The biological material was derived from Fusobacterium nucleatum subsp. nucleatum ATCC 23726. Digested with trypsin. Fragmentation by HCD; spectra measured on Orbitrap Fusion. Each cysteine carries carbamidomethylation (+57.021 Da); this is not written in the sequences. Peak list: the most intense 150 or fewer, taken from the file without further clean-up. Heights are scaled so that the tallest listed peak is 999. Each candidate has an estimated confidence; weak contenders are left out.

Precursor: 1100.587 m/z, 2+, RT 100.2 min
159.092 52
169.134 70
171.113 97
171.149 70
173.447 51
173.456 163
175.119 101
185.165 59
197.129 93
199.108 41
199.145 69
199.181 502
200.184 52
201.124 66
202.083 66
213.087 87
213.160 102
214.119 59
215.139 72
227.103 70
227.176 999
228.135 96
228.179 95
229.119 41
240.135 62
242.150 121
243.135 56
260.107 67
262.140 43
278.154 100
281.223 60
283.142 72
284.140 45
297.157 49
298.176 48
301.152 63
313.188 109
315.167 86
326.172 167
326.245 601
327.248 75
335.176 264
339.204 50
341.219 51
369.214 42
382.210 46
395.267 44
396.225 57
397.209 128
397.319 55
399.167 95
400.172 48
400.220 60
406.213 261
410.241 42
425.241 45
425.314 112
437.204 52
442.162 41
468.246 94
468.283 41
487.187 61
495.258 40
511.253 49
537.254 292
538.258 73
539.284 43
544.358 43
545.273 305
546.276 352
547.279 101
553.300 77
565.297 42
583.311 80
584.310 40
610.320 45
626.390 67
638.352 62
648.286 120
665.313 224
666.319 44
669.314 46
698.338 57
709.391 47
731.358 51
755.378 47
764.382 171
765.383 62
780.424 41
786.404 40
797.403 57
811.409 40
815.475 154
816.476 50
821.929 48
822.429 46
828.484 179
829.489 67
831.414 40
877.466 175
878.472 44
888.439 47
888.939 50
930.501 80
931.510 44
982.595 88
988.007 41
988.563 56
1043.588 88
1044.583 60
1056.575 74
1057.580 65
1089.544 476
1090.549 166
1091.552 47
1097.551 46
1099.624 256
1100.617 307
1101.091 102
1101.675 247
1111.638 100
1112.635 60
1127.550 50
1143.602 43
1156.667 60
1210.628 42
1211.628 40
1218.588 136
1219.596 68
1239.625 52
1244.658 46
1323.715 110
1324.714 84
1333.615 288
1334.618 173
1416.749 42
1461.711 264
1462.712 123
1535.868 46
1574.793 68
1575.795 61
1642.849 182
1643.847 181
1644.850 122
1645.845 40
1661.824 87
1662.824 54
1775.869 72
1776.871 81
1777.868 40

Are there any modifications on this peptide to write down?
No.

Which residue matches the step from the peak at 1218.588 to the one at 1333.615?
The gap is 115.027, which matches aspartate (D), residue mass 115.027.

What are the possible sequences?
#1 LIVVNSLKDEPDIVQMAGMK, very high

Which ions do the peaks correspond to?
278.15 [y2]; 335.18 [y3]; 406.21 [y4]; 537.25 [y5]; 665.31 [y6]; 764.38 [y7]; 877.47 [y8]; 1089.54 [y10]; 545.27 [y10^2+]; 1218.59 [y11]; 1333.62 [y12]; 1461.71 [y13]; 731.36 [y13^2+]; 1574.79 [y14]; 1661.82 [y15]; 831.41 [y15^2+]; 1775.87 [y16]; 888.44 [y16^2+]; 227.18 [b2]; 326.25 [b3]; 425.31 [b4]; 626.39 [b6]; 982.60 [b9]; 1111.64 [b10]; 1323.72 [b12]; 1535.87 [b14]; 648.29 [y6-NH3]; 199.18 [a2]; 397.32 [a4]; 171.15 [int VV-CO]; 185.17 [int IV-CO]; 199.11 [int EP-CO]; 199.15 [int VV]; 201.12 [int SL]; 202.08 [int NS]; 213.09 [int PD]; 213.16 [int IV]; 214.12 [int VN]; 227.10 [int EP]; 228.14 [int VQ]; 229.12 [int DI]; 260.11 [int QM]; 283.14 [int VNS-H2O]; 297.16 [int NSL-H2O]; 301.15 [int VNS]; 313.19 [int VVN]; 315.17 [int NSL]; 326.17 [int PDI]; 341.22 [int IVQ]; 400.22 [int VVNS]; 425.24 [int PDIV]; 553.30 [int PDIVQ]; 200.18 [a2 iso1]; 228.18 [b2 iso1]; 327.25 [b3 iso1]; 538.26 [y5 iso1]; 666.32 [y6 iso1]; 765.38 [y7 iso1]; 878.47 [y8 iso1]; 888.94 [y16^2+ iso1]; 1090.55 [y10 iso1]; 1091.55 [y10 iso2]; 1112.64 [b10 iso1]; 1219.60 [y11 iso1]; 1324.71 [b12 iso1]; 1334.62 [y12 iso1]; 1462.71 [y13 iso1]; 1575.80 [y14 iso1]; 1662.82 [y15 iso1]; 1776.87 [y16 iso1]; 1777.87 [y16 iso2]

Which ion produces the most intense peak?
The identity of the m/z 227.176 peak is b2: the first 2 residues (LI), charge 1+.

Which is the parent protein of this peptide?
MORN repeat protein (HMPREF0397_1393, D5RDV8), residues 73 to 92.

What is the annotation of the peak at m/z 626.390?
Ion b6 is the peak at m/z 626.390: the first 6 residues (LIVVNS), charge 1+.